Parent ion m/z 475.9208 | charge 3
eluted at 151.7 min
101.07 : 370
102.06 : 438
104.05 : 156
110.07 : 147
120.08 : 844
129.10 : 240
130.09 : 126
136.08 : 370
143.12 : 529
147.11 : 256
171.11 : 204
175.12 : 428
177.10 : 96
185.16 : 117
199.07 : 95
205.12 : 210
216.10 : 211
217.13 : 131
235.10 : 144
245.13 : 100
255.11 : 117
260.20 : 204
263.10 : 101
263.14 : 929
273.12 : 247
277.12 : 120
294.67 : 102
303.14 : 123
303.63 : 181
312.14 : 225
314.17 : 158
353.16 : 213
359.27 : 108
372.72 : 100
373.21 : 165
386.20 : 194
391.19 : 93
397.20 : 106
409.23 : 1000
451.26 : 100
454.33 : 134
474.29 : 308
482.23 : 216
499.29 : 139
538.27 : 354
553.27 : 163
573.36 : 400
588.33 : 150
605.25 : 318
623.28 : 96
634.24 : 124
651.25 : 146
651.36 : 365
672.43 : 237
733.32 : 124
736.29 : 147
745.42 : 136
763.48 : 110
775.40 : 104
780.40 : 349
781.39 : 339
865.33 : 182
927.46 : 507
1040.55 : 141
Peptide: IGSQIFELEPHR
Estimated probability: 99%
PTMs: none
Molecular formula: C64H100N18O19
Error: -0.4 ppm
Share of listed intensity explained: 42%
Backbone bonds with an ion: 8 of 11
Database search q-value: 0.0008
Measured neutral mass: 1424.741 Da
Peptide ends: one end was not made by the enzyme
Order taken from the database: I1-G2, S3-Q4, P10-H11
Peak annotations:
ion	m/z
Imm-Q	101.07
Imm-E	102.06
Imm-H	110.07
Imm-F	120.08
a2+	143.12
b2+	171.11
y1+	175.12
y3++	205.12
internal GSQ-H2O	255.11
internal GSQ	273.12
b4+	386.20
y3+	409.23
b5+	499.29
y4+	538.27
b7+	775.40
y6+	780.40
y7+	927.46
y8+	1040.55

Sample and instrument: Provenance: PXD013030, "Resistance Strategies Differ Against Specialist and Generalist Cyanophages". Experimental condition: organism: Synechococcus; treatment: cyanophage infection. Enzyme: trypsin. For these measurements the instrument was Q Exactive and fragmentation was done by HCD.